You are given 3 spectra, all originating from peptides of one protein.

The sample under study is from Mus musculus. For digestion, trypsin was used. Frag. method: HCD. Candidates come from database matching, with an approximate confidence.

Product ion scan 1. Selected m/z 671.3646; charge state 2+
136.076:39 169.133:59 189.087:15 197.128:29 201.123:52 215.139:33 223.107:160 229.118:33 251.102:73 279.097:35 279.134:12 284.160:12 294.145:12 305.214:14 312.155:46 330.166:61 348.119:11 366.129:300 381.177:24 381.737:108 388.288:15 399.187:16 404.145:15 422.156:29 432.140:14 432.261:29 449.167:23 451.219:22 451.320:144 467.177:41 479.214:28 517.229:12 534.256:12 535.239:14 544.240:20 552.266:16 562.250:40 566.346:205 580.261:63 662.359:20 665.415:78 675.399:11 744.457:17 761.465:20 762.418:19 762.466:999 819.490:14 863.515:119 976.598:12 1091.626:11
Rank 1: SYDLTPVDK(+304.21)
Posterior probability: 99%
Close rivals: none close
What each peak is: imm(Y) (136.076), int PV-CO (169.133), int PV (197.128), int DL-CO (201.123), int LT (215.139), a2 (223.107), int DL (229.118), b2 (251.102), int YD (279.097), tag ion (305.214), int PVD (312.155), int DLT (330.166), b3-H2O (348.119), b3 (366.129), y4(2+) (381.737), y5(2+) (432.261), a4 (451.219), y1 (451.320), b4 (479.214), a5 (552.266), b5-H2O (562.250), y2 (566.346), b5 (580.261), prec-H2O(2+) (662.359), y3 (665.415), y4-H2O (744.457), y4 (762.466), y5 (863.515), y6 (976.598), y7 (1091.626)

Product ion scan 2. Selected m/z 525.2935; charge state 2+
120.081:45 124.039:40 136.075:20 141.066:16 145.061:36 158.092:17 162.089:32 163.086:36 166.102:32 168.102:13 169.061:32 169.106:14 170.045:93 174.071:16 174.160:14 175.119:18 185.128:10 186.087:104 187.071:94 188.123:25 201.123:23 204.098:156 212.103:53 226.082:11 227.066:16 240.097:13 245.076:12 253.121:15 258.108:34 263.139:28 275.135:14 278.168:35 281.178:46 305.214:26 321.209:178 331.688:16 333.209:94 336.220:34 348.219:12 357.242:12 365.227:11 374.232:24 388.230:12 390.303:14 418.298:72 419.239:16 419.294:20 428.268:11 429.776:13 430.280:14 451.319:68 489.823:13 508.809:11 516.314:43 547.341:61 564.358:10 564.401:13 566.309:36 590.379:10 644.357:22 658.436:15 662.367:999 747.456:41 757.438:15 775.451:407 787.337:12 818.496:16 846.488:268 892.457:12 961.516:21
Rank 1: (+304.21)-LEDIANA
Posterior probability: 95%
Close rivals: none close
What each peak is: int IA (185.128), y2-H2O (186.087), y2-NH3 (187.071), y2 (204.098), int ED-H2O (227.066), int ED (245.076), y3-NH3 (258.108), y3 (275.135), tag ion (305.214), a1 (390.303), b1 (418.298), b2 (547.341), b3-H2O (644.357), b3 (662.367), a4 (747.456), b4-H2O (757.438), b4 (775.451), a5 (818.496), b5 (846.488)

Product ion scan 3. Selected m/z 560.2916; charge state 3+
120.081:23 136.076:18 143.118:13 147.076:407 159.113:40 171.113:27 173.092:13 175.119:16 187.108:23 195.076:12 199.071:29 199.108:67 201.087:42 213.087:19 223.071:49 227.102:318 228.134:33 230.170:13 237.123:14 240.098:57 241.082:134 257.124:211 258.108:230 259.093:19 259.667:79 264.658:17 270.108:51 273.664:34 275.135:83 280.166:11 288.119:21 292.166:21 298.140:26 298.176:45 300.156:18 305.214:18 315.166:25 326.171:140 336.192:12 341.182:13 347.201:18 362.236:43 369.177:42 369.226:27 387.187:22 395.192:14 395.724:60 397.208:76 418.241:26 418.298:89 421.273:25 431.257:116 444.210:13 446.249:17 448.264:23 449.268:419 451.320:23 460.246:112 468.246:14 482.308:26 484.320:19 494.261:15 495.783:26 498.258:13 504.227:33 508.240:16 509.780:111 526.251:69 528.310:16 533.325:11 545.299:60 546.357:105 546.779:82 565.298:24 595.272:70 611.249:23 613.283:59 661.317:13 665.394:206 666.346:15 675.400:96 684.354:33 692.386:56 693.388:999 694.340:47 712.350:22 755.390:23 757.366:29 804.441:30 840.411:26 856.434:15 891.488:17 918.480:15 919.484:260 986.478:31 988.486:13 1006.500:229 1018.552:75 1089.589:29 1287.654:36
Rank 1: (+304.21)-GSPFPEVAESVQQ
Posterior probability: 99%
Close rivals: none close
What each peak is: imm(F) (120.081), int VA-CO (143.118), y1 (147.076), int SV-CO (159.113), int VA (171.113), int AE-CO (173.092), int SV (187.108), int PE-CO (199.108), int AE (201.087), int PE (227.102), int VQ (228.134), y2-H2O (257.124), y2-NH3 (258.108), int AES-H2O (270.108), y2 (275.135), int AES (288.119), int EVA (300.156), tag ion (305.214), int SVQ (315.166), int PEV (326.171), b1 (362.236), int VAES (387.187), int PEVA (397.208), a2 (421.273), b2-H2O (431.257), y4-NH3 (444.210), b2 (449.268), int PEVAE (526.251), b3-H2O (528.310), int PEVAES (613.283), y6 (661.317), a4 (665.394), b4 (693.388), a6 (891.488), b6 (919.484), y9 (986.478), b7 (1018.552), b8 (1089.589), b10-H2O (1287.654)

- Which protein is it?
  Sec1 family domain-containing protein 1 (Scfd1, Q8BRF7).

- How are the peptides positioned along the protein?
  LEDIANA (124-130), SYDLTPVDK (313-321), GSPFPEVAESVQQ (328-340).

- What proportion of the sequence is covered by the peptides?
  They cover 5% of the protein, 29 of its 639 residues.